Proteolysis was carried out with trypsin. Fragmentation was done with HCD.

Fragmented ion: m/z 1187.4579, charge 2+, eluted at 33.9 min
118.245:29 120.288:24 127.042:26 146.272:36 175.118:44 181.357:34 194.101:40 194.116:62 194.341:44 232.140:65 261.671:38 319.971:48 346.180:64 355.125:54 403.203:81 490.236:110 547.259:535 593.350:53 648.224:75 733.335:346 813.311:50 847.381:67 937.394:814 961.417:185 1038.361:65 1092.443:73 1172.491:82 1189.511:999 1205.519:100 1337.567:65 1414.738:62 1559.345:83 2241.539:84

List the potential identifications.
EDQEGSGGDYM(ox)PMNNWGSGNGR
How sure: 0.99
Alternatives: nothing close

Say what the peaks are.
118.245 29 n/a
120.288 24 n/a
127.042 26 n/a
146.272 36 n/a
175.118 44 y1+
181.357 34 n/a
194.101 40 n/a
194.116 62 n/a
194.341 44 n/a
232.140 65 y2+
261.671 38 n/a
319.971 48 n/a
346.180 64 y3+
355.125 54 b3-H2O+
403.203 81 y4+
490.236 110 y5+
547.259 535 y6+
593.350 53 n/a
648.224 75 n/a
733.335 346 y7+
813.311 50 n/a
847.381 67 y8+
937.394 814 n/a
961.417 185 y9+
1038.361 65 b10+
1092.443 73 n/a
1172.491 82 y11-NH3+
1189.511 999 y11+
1205.519 100 n/a
1337.567 65 n/a
1414.738 62 n/a
1559.345 83 n/a
2241.539 84 n/a

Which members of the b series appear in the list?
b10.